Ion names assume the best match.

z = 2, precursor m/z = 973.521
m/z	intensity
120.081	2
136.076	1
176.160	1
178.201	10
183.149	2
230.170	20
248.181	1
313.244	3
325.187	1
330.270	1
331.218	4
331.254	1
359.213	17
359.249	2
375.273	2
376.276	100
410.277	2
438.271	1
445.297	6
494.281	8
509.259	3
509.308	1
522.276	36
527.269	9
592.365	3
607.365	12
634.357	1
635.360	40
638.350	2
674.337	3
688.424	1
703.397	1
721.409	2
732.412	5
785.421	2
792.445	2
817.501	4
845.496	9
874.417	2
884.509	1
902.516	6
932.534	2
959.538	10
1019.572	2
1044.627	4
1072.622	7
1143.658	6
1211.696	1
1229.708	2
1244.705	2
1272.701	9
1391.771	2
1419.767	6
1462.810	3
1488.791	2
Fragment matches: y1 at 376.276, y2 at 527.269, y3 at 674.337, y5 at 874.417, b1 at 359.213, b2 at 522.276, b3 at 635.360, b4 at 732.412, b5 at 845.496, b6 at 902.516, b7 at 959.538, b8 at 1072.622, b9 at 1143.658, b10 at 1272.701, b11 at 1419.767, y1-17 at 359.249, y2-18 at 509.259, b6-18 at 884.509, a1 at 331.218, a2 at 494.281, a3 at 607.365, a5 at 817.501, a8 at 1044.627, a10 at 1244.705, a11 at 1391.771, int PIGG at 325.187, int PIGGL at 438.271, int PIGGLA at 509.308, immonium F at 120.081, immonium Y at 136.076, whole tag at 230.170
Best hit: [TMT6plex]-EYLPIGGLAEFC[Trioxidation]K[TMT6plex] - highly likely
Formula: C83[13C]8H142N16[15N]2O26S
Calculated mass: 1945.0272 Da
Explained intensity: 86%
Cleavages seen: 12 of 12
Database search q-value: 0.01
Source protein: Aspartate aminotransferase, mitochondrial (Got2, P05202)
Position in protein: 95-107
Protein's organism: Mus musculus
Measured neutral mass: 1945.027 Da
Residues whose order the peaks leave open: none

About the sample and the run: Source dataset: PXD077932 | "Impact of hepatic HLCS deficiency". Derived from Mus musculus. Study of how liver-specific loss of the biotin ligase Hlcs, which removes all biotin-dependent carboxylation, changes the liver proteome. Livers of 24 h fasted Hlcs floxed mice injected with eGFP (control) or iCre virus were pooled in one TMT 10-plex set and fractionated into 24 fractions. Sample conditions: run type: fraction series; material: liver; genotype: Hlcs floxed; time: 24 h fasted; tmt mix: eGFP-injected control and iCre-injected Hlcs liver knockout; fraction: 6. Digestion protease: trypsin. Instrument = Orbitrap Fusion Lumos; fragmentation = HCD.